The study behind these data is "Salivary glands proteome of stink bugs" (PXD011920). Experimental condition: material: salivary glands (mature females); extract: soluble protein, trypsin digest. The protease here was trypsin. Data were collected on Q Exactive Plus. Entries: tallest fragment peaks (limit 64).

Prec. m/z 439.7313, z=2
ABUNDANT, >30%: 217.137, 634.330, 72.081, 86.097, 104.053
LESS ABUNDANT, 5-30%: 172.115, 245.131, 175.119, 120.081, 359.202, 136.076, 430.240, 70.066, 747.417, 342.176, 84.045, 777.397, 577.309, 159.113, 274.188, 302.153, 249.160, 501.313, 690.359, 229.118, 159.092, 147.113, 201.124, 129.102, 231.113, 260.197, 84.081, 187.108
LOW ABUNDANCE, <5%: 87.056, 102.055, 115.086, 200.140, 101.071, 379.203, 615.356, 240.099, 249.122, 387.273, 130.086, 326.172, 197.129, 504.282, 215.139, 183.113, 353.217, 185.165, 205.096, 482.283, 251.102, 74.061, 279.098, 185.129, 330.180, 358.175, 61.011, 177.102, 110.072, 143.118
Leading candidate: MLGFAPSR [secure]
Chemical formula: C39H63N11O10S | Calculated monoisotopic mass: 877.4480 Da | Precursor error: +0.0 ppm | Share of listed intensity explained: 59% | Neutral mass: 877.448 Da | Order taken from the database: P6-S7
Fragment ions: y1 (175.119), y3 (359.202), y4 (430.240), y5 (577.309), y6 (634.330), y7 (747.417), b2 (245.131), b3 (302.153), y3-NH3 (342.176), a2 (217.137), int GF-CO (177.102), int GF (205.096), immonium P (70.066), immonium L/I (86.097), immonium M (104.053), immonium F (120.081)